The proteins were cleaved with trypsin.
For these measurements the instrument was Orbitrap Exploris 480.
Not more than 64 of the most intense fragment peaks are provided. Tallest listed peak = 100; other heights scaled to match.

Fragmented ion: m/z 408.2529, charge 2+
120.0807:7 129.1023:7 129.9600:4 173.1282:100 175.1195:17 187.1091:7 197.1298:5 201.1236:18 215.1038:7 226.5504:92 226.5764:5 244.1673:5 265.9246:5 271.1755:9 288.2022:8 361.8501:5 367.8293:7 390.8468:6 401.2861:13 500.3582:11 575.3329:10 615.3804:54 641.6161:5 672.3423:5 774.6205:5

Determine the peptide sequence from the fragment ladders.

Neutral mass 814.491 Da (precursor m/z 408.2529, 2+).

y-ion ladder, read starting at the C-terminus, from H2O plus a proton (19.018):
y1 175.1195: +156.1017 = R
y2 288.2022: +113.0827 = L/I
y3 401.2861: +113.0839 = L/I
y4 500.3582: +99.0721 = V
y5 615.3804: +115.0222 = D
Interval from the last y ion to the full peptide (MH+): 200.12 = a gap (could be L/I + S, or T + V, in either order)

So far the sequence reads {200.12}DVLLR, with masses in place of the unread parts. Mass does not tell L from I, so L stands for either.

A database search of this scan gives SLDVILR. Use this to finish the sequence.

200.12 Da is SL, whose residues add up to 200.116.
Whole peptide: calculated 814.491 Da, measured 814.491.

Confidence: confident
Peak assignments: a2 = 173.1282, y5 = 615.3804, b2 = 201.1236, y1 = 175.1195, y3 = 401.2861, y4 = 500.3582, y2-NH3 = 271.1755, y2 = 288.2022, int(DV-CO) = 187.1091, int(DV) = 215.1038